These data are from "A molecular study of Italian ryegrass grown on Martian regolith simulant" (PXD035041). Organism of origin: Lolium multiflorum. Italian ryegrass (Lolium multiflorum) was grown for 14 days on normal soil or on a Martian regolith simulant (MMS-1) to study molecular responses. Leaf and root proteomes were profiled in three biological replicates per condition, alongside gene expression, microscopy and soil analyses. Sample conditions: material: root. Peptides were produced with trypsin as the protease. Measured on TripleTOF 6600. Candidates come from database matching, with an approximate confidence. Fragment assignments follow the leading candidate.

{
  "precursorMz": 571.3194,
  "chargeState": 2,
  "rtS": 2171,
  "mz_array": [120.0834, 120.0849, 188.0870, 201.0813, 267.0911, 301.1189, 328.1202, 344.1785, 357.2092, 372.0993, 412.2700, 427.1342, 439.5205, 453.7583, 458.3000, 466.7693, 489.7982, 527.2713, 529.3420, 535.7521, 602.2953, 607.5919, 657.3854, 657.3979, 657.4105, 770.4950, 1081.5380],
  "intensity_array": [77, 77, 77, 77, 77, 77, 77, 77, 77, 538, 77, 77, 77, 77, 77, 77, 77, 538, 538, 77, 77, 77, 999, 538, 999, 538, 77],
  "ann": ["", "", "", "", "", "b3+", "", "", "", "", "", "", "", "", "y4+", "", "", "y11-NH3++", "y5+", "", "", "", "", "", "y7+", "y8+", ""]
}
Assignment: ADNAIGAALIGR
Conf.: 90%
Mods: none
Matched intensity: 44%
Source protein: Phospholipase D (QYE76_050645, A0AAD8WI07)
Protein's organism: Lolium multiflorum
Measured neutral mass: 1140.624 Da
Residues the ladder does not order: A1-N3, G6-A7, L9-R12